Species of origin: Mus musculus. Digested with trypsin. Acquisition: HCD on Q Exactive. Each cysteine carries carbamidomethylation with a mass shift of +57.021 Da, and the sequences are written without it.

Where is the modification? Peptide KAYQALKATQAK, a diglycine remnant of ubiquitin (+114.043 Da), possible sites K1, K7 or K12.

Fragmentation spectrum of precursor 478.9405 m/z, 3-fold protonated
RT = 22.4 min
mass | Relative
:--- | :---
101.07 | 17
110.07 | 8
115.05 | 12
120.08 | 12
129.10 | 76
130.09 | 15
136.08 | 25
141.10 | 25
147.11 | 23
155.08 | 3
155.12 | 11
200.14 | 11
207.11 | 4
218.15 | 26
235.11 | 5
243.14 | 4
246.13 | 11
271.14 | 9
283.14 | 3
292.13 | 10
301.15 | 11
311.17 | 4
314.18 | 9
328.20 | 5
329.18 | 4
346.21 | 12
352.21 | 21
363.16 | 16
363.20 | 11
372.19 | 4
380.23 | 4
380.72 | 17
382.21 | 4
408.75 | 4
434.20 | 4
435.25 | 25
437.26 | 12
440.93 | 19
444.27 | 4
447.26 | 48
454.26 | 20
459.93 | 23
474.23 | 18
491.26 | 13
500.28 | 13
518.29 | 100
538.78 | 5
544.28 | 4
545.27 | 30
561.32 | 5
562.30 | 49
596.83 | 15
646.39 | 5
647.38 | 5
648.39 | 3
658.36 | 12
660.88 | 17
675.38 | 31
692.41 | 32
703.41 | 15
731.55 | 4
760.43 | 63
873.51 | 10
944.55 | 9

The modification is assigned to K7: KAYQALK[GG]ATQAK. Modification at K7 explains y2 at 218.15, y4 at 447.26 and y5 at 518.29; modification at K12 does not. Agreement with b5 at 562.30, b6 at 675.38 and y6 at 760.43 is found for K7 but not for K1.

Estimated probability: 0.99
Fragment ions:
- y1, 147.11
- y2, 218.15
- y3, 346.21
- y4, 447.26
- y5, 518.29
- y6, 760.43
- y6^2, 380.72
- y7, 873.51
- y7^2, 437.26
- y8, 944.55
- b2, 200.14
- b3, 363.20
- b4, 491.26
- b4^2, 246.13
- b5, 562.30
- b6, 675.38
- y1-18, 129.10
- y1-17, 130.09
- y3-18, 328.20
- y3-17, 329.18
- y5-18, 500.28
- b4-17, 474.23
- b5-18, 544.28
- b5-17, 545.27
- b6-17, 658.36
- a6, 647.38
- internal-AY-28, 207.11
- internal-AY, 235.11
- internal-ATQ-18, 283.14
- internal-YQ, 292.13
- internal-ATQ, 301.15
- internal-K[GG]A, 314.18
- internal-AYQ, 363.16
- internal-ATQA, 372.19
- internal-AYQA, 434.20
- immonium Q, 101.07
- immonium Y, 136.08